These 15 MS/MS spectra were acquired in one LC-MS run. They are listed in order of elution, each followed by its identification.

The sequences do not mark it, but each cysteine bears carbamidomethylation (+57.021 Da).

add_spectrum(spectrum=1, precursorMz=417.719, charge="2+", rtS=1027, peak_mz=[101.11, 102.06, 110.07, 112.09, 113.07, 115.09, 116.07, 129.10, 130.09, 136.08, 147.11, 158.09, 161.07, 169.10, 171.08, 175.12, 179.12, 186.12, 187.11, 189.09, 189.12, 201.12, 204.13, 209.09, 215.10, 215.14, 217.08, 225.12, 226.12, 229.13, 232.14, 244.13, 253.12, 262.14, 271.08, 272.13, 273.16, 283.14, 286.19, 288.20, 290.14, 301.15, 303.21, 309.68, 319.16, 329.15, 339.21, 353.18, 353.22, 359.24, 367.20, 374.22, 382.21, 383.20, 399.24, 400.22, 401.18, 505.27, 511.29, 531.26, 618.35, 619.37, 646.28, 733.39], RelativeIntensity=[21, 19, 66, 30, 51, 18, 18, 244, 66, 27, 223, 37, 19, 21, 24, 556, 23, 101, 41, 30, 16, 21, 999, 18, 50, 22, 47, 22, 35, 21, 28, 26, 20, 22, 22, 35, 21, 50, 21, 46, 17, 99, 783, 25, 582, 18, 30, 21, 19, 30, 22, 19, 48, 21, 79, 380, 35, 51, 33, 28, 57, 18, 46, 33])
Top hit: TDLSDKR - 0.95
Peaks accounted for:
- y1, 175.12
- y2, 303.21
- y4, 505.27
- y5, 618.35
- y5^2, 309.68
- y6, 733.39
- y6^2, 367.20
- b2, 217.08
- y1-NH3, 158.09
- y2-NH3, 286.19
- y4-H2O^2, 244.13
- a2, 189.09
- imm K, 101.11
- imm R-NH3, 112.09

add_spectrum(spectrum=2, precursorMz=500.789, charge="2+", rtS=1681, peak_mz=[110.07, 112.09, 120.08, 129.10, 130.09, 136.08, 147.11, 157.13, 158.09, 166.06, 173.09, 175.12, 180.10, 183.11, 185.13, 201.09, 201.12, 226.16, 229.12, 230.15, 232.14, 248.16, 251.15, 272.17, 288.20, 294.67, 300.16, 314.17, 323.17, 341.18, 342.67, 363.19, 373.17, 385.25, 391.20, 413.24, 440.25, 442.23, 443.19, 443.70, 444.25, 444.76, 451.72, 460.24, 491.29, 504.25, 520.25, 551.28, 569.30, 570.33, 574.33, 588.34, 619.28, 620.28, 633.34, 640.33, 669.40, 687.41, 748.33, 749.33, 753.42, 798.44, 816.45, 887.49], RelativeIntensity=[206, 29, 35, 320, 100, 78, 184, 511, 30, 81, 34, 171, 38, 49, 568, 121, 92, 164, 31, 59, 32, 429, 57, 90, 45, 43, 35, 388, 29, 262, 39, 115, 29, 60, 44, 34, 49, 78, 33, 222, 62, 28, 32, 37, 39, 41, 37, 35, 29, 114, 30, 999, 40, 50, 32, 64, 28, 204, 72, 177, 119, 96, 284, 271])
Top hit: LAEVPKDTK - 0.99
Peaks accounted for:
- y1, 147.11
- y2, 248.16
- y3, 363.19
- y4, 491.29
- y5, 588.34
- y5^2, 294.67
- y6, 687.41
- y7, 816.45
- y8, 887.49
- y8^2, 444.25
- b2, 185.13
- b3, 314.17
- b4, 413.24
- b7, 753.42
- y1-H2O, 129.10
- y1-NH3, 130.09
- y2-H2O, 230.15
- y5-H2O, 570.33
- y6-H2O, 669.40
- y7-H2O, 798.44
- a2, 157.13
- AE-CO internal, 173.09
- AE internal, 201.09
- EV-CO internal, 201.12
- PK internal, 226.16
- EV internal, 229.12
- AEV internal, 300.16
- PKD internal, 341.18
- VPKD internal, 440.25
- PKDT internal, 442.23

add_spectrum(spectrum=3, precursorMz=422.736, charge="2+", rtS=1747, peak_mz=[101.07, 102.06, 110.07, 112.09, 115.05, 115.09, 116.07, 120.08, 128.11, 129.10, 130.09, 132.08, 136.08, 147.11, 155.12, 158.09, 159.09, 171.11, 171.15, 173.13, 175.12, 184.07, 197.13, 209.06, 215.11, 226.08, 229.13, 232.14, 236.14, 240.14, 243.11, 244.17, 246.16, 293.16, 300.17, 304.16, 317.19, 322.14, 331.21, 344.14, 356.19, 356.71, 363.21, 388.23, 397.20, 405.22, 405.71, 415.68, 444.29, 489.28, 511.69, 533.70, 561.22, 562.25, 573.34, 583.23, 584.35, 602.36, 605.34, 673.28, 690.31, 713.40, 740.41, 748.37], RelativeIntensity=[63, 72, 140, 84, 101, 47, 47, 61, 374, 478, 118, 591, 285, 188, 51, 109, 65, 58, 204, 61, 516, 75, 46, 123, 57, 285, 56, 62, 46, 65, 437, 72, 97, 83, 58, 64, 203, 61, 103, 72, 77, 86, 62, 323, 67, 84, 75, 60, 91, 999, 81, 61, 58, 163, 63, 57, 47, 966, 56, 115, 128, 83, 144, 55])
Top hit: NQLTAAAR - 0.99
Peaks accounted for:
- y1, 175.12
- y2, 246.16
- y3, 317.19
- y4, 388.23
- y5, 489.28
- y6, 602.36
- b2, 243.11
- b3, 356.19
- y1-NH3, 158.09
- y2-NH3, 229.13
- y3-NH3, 300.17
- y5-H2O^2, 236.14
- y6-H2O, 584.35
- y7-NH3, 713.40
- y7-H2O^2, 356.71
- b2-NH3, 226.08
- a2, 215.11
- imm Q, 101.07
- imm R-NH3, 112.09

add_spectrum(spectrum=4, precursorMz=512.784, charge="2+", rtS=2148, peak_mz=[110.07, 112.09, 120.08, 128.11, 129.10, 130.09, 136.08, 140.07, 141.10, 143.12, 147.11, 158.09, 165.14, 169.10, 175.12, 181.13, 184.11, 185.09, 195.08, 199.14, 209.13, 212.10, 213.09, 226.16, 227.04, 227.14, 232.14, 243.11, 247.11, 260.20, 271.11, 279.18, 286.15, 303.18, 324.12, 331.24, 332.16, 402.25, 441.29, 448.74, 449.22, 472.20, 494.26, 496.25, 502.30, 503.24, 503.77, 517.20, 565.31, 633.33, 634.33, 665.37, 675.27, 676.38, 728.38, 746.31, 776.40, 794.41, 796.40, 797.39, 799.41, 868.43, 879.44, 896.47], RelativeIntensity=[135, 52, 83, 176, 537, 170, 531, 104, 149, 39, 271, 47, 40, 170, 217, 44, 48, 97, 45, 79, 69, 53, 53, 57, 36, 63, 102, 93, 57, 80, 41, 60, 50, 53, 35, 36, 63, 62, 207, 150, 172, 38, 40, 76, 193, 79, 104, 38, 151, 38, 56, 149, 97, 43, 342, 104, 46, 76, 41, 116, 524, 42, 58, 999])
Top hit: KPAYYLNR - 0.99
Peaks accounted for:
- y1, 175.12
- y3, 402.25
- y4, 565.31
- y5, 728.38
- y6, 799.41
- y7, 896.47
- y7^2, 448.74
- b2, 226.16
- y1-NH3, 158.09
- y7-NH3, 879.44
- b2-NH3, 209.13
- b3-H2O, 279.18
- PA-CO internal, 141.10
- PA internal, 169.10
- PAY internal, 332.16
- imm R-NH3, 112.09
- imm Y, 136.08

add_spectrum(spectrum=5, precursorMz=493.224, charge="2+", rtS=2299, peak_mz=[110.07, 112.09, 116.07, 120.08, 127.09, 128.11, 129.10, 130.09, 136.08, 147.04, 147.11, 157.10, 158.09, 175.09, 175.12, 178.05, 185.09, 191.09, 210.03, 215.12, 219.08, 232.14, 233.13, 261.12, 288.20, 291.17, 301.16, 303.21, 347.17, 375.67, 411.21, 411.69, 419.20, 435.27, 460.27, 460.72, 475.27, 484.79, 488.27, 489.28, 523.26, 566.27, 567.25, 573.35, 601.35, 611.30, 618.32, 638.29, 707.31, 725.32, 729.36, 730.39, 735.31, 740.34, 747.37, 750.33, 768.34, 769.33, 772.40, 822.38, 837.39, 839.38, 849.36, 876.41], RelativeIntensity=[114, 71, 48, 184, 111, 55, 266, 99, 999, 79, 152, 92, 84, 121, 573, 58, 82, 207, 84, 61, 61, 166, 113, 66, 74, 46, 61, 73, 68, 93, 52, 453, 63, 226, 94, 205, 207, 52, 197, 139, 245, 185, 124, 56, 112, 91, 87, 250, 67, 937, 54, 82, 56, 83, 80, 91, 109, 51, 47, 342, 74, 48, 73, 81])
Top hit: YPSDFNSR - 0.99
Peaks accounted for:
- y1, 175.12
- y4, 523.26
- y5, 638.29
- y6, 725.32
- y7, 822.38
- y7^2, 411.69
- b2, 261.12
- y1-NH3, 158.09
- y6-H2O, 707.31
- a2, 233.13
- PS-CO internal, 157.10
- PS internal, 185.09
- imm R-NH3, 112.09
- imm F, 120.08
- imm Y, 136.08
Likely also present: RMSLIEEEGEKR (3+, m/z 492.92): y2 303.21, b4 488.27, y4 489.28, b5 601.35, y5 618.32, b6 730.39, y6 747.37, y7 876.41

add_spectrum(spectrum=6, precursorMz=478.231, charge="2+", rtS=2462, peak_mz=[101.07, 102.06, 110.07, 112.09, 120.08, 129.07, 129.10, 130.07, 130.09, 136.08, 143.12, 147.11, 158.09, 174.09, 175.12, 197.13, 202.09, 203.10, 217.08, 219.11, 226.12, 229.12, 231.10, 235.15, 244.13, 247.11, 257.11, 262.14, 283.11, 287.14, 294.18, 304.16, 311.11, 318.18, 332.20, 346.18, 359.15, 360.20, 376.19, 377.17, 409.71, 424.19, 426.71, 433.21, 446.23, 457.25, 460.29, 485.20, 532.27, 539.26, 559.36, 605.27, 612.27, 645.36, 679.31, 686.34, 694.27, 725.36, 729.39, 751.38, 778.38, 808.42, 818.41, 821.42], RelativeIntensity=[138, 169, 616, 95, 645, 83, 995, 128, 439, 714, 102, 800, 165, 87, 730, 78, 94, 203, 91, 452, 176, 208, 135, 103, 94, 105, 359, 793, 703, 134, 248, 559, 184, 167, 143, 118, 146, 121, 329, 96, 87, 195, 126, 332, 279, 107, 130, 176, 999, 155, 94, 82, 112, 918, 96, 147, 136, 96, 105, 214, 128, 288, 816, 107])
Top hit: M[Oxidation]YIVEER - 0.99
Peaks accounted for:
- y1, 175.12
- y2, 304.16
- y3, 433.21
- y4, 532.27
- y5, 645.36
- y6, 808.42
- b2, 311.11
- b3, 424.19
- y1-NH3, 158.09
- y2-NH3, 287.14
- b2-CH4SO, 247.11
- b3-CH4SO, 360.20
- a2, 283.11
- prec-CH4SO^2, 446.23
- imm E, 102.06
- imm R-NH3, 112.09
- imm Y, 136.08

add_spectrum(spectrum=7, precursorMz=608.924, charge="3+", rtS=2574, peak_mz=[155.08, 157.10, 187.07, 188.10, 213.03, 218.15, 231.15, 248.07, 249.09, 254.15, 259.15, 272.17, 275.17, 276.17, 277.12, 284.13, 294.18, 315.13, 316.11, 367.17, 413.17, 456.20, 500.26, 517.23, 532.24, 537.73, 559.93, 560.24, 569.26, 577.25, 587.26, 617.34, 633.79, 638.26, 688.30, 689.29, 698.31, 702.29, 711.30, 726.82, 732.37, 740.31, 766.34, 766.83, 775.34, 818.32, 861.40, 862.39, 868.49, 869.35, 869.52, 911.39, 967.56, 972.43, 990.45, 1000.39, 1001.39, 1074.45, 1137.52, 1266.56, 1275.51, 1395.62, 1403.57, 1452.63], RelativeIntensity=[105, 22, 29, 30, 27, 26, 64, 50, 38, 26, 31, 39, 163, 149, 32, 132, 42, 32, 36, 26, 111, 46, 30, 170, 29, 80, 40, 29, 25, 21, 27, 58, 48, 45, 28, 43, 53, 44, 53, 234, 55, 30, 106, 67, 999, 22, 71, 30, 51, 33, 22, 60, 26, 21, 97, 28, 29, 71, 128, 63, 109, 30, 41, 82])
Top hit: SCQEFVYGGCHGGPNR - 0.90
Peaks accounted for:
- y5, 500.26
- y9, 911.39
- y9^2, 456.20
- y10, 1074.45
- y10^2, 537.73
- y11^2, 587.26
- y15^2, 869.35
- b2, 248.07
Likely also present: FKPGEEFEEDRADGAK (3+, m/z 608.95): y2 218.15, y3 275.17, b2 276.17, y6 617.34, y7 732.37, y8 861.40, y9 990.45, y10 1137.52, y11 1266.56, y13 1452.63

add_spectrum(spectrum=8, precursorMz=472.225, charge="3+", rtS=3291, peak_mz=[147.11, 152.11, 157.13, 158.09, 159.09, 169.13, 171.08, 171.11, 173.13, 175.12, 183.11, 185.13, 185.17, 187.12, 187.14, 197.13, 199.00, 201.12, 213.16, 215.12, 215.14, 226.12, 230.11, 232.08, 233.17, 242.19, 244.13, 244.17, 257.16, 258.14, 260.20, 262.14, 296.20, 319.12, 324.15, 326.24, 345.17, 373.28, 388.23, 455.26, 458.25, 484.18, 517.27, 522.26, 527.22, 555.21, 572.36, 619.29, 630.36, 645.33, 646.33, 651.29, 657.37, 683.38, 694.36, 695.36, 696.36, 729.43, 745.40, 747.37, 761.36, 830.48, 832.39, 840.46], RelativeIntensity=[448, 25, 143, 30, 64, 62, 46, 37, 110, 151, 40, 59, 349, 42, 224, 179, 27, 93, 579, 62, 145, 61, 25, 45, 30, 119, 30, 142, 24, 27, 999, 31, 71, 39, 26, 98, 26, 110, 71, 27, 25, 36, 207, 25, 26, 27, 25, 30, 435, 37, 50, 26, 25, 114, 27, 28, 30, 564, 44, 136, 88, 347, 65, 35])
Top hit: LACWHPQLM[Oxidation]DK - 0.90
Peaks accounted for:
- y1, 147.11
- y2, 262.14
- y4, 522.26
- y6, 747.37
- y10^2, 651.29
- b2, 185.13
- y2-H2O, 244.13
- a2, 157.13
- imm W, 159.09

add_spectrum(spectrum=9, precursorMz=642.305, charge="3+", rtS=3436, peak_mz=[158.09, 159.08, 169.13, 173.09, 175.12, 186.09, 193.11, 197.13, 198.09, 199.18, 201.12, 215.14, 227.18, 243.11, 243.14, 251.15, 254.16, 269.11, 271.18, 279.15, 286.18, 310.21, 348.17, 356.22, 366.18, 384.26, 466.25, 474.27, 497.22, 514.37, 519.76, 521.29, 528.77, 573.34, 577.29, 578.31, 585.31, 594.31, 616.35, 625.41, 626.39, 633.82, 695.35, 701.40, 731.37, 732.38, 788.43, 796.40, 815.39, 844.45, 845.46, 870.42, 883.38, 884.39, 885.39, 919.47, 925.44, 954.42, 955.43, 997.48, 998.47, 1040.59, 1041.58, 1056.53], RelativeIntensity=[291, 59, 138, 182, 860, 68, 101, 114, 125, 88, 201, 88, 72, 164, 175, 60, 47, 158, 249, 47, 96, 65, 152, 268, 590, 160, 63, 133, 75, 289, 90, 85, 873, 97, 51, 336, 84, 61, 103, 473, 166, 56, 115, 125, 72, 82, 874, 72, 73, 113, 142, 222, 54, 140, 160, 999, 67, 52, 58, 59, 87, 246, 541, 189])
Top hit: NAPRPWYDETTQYQR - 0.90
Peaks accounted for:
- y1, 175.12
- y3, 466.25
- y4, 594.31
- y5, 695.35
- y6, 796.40
- y7, 925.44
- y13^2, 870.42
- b2, 186.09
- a2, 158.09

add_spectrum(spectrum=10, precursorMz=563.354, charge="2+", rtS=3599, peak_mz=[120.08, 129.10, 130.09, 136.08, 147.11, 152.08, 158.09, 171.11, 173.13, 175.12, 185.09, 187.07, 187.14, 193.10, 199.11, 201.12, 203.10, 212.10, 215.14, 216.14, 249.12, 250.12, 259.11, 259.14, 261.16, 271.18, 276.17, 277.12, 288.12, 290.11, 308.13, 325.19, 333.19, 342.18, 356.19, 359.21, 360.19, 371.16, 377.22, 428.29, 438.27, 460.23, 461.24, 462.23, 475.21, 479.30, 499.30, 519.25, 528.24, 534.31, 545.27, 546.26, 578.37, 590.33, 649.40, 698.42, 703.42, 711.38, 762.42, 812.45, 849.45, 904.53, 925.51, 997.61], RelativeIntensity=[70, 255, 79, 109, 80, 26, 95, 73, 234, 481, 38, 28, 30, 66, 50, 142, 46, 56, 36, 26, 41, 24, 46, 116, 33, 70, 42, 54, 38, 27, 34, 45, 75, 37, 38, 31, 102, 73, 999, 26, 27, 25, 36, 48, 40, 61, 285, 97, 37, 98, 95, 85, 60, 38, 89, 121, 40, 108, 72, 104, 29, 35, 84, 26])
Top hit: KSVIPLNINK - 0.90
Peaks accounted for:
- y1, 147.11
- y2, 261.16
- y6, 698.42
- y9, 997.61
- b2, 216.14
- b4, 428.29
- y1-H2O, 129.10
- y1-NH3, 130.09
- b2-NH3, 199.11

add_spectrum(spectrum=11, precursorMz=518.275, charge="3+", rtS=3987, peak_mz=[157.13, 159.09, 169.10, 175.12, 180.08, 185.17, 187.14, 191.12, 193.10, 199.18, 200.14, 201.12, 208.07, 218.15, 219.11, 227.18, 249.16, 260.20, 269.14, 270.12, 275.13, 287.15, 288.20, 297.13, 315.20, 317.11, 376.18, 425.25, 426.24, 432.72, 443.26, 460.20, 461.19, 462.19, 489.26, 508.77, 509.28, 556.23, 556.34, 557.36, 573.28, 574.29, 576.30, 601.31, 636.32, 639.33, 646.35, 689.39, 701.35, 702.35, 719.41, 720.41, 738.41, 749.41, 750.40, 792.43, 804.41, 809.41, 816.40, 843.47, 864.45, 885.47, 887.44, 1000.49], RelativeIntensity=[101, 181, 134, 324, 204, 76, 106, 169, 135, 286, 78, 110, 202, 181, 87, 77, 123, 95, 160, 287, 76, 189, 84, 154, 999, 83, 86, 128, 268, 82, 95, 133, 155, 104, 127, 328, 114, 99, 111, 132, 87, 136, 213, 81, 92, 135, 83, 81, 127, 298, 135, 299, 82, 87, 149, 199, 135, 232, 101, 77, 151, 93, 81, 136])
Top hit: LTHHFLDISDNIK - 0.90
Peaks accounted for:
- y2, 260.20
- y5, 576.30
- y6, 689.39
- y7, 804.41
- y10^2, 601.31
- b4, 489.26
- b5, 636.32
- b6, 749.41
- b7^2, 432.72
- a2, 187.14
Likely also present: IAEQLDFVNHNVR (3+, m/z 518.94): y1 175.12, y5 639.33, y6 738.41, y7 885.47, y8 1000.49

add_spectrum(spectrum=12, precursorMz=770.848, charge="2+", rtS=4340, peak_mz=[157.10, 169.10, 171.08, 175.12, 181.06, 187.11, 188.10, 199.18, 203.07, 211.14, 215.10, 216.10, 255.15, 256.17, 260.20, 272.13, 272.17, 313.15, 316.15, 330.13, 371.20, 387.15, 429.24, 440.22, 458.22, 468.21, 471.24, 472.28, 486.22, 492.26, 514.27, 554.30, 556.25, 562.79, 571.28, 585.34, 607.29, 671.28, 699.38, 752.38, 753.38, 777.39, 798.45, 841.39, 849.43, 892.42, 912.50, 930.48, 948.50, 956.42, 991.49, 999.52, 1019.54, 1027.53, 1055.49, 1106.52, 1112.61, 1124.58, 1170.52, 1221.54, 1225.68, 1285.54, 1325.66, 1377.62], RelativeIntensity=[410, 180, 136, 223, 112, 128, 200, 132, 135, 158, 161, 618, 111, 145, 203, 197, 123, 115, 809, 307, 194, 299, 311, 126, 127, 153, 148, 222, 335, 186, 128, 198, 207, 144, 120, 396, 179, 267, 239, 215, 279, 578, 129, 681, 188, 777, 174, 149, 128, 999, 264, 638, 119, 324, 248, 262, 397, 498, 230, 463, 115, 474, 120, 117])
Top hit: VGVDDVDGIDM[Oxidation]AYR - 0.90
Peaks accounted for:
- y1, 175.12
- y4, 556.25
- y5, 671.28
- y7, 841.39
- y8, 956.42
- y9, 1055.49
- y10, 1170.52
- y11, 1285.54
- b2, 157.10
- b3, 256.17
- b4, 371.20
- b5, 486.22
- y4-CH4SO, 492.26
- y5-CH4SO, 607.29
- y7-CH4SO, 777.39
- y8-CH4SO, 892.42
- y9-CH4SO, 991.49
- y10-CH4SO, 1106.52
- y11-CH4SO, 1221.54
- y13-CH4SO, 1377.62
- b5-H2O, 468.21
- a5, 458.22
- GVD internal, 272.13
- VDD internal, 330.13
- GVDD internal, 387.15
Likely also present: SDIIISNVNPNAGVK (2+, m/z 770.91): b2 203.07, b3 316.15, b4 429.24, y6 585.34, y7 699.38, y8 798.45, y9 912.50, y10 999.52, y11 1112.61

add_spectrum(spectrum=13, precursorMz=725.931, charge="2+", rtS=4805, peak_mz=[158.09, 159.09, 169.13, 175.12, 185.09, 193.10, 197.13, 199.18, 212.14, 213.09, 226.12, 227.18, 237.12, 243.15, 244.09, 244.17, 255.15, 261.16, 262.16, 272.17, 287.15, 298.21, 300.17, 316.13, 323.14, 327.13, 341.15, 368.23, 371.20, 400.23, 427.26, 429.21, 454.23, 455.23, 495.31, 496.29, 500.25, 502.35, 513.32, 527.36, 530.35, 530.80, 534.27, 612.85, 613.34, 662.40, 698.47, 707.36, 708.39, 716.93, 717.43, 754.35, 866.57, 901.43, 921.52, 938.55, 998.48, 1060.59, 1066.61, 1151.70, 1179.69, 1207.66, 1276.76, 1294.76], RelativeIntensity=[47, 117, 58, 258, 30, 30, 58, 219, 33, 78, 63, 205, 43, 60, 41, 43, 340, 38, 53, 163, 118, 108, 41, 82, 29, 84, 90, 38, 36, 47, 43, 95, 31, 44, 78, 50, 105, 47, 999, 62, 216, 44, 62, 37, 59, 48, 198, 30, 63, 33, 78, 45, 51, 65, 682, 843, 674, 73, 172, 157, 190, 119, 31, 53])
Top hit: ILFRPVPDQLPR - 0.99
Peaks accounted for:
- y1, 175.12
- y2, 272.17
- y4, 513.32
- y8, 921.52
- y10^2, 612.85
- b2, 227.18
- b4, 530.35
- b8, 938.55
- b9, 1066.61
- b10, 1179.69
- y1-NH3, 158.09
- y2-NH3, 255.15
- y3-NH3, 368.23
- y4-H2O, 495.31
- y4-NH3, 496.29
- y9-NH3, 1060.59
- y9-NH3^2, 530.80
- y10-NH3, 1207.66
- a2, 199.18
- a4, 502.35
- a10, 1151.70
- PV-CO internal, 169.13
- PV internal, 197.13
- PD internal, 213.09
- DQ internal, 244.09
- LF internal, 261.16
- PDQ internal, 341.15
- PDQL internal, 454.23

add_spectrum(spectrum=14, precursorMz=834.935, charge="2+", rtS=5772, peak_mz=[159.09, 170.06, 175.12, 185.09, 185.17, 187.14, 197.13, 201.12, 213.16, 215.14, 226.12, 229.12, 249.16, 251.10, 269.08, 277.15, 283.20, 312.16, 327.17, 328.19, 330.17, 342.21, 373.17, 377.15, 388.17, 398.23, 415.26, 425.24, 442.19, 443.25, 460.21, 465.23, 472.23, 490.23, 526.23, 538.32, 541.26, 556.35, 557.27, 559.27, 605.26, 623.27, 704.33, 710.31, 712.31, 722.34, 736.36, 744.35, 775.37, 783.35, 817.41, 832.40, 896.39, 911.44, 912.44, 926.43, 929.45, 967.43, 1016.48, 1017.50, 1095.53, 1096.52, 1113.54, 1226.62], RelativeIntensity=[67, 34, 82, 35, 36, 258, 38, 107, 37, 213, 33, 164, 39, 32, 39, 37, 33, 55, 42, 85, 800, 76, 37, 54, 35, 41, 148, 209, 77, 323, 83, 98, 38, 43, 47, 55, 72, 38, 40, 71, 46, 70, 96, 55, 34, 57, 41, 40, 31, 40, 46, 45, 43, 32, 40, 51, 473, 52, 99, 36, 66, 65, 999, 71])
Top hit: TIDLLPSPGAGNEWAK - 0.99
Peaks accounted for:
- y6, 704.33
- y7, 775.37
- y8, 832.40
- y9, 929.45
- y9^2, 465.23
- y10, 1016.48
- y11, 1113.54
- y11^2, 557.27
- y12, 1226.62
- b2, 215.14
- b3, 330.17
- b4, 443.25
- y2-NH3, 201.12
- y9-H2O, 911.44
- y11-H2O, 1095.53
- y11-NH3, 1096.52
- b2-H2O, 197.13
- b3-H2O, 312.16
- b4-H2O, 425.24
- b5-H2O, 538.32
- a2, 187.14
- a4, 415.26
- PS internal, 185.09
- PGA internal, 226.12
- ID internal, 229.12
- IDL internal, 342.21
- PGAGNE internal, 526.23
- imm W, 159.09

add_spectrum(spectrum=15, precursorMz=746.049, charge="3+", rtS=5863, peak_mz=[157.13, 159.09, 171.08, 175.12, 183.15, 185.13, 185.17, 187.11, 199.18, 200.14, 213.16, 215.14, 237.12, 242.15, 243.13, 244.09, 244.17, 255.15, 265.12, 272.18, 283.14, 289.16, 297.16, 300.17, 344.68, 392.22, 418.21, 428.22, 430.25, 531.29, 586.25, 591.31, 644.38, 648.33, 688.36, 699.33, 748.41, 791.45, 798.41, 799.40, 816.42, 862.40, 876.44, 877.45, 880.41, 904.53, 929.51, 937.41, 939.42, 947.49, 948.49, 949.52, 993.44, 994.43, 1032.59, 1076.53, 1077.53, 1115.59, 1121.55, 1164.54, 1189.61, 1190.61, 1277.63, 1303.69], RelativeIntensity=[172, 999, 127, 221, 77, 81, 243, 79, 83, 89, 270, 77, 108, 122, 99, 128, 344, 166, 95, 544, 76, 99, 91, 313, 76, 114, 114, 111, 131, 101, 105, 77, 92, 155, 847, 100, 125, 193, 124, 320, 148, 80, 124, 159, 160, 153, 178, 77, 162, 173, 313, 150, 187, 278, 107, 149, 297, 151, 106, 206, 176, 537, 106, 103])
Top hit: YTTSPSATALQWLQPAQTSGK - 0.90
Peaks accounted for:
- y4, 392.22
- y6, 591.31
- y7, 688.36
- y7^2, 344.68
- y8, 816.42
- y9, 929.51
- y10, 1115.59
- b2, 265.12
- b9, 880.41
- b11, 1121.55
- y2-NH3, 187.11
- y8-H2O, 798.41
- y8-NH3, 799.40
- b9-H2O, 862.40
- a2, 237.12
- QPA internal, 297.16
- PSATA internal, 428.22
- imm W, 159.09
Likely also present: WLLEAEVSVSAER (2+, m/z 744.89): y1 175.12, b2 300.17, y6 648.33, y8 876.44, y9 947.49, y10 1076.53, y11 1189.61

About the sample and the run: Organism: Bombyx mori. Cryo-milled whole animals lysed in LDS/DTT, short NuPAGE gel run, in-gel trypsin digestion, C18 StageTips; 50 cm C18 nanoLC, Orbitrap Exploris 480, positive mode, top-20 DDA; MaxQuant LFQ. The sample: material: whole animal; time: pupa, day 3 post-pupation; stage: pupa. Digested with trypsin. Fragmentation by HCD; spectra measured on Orbitrap Exploris 480.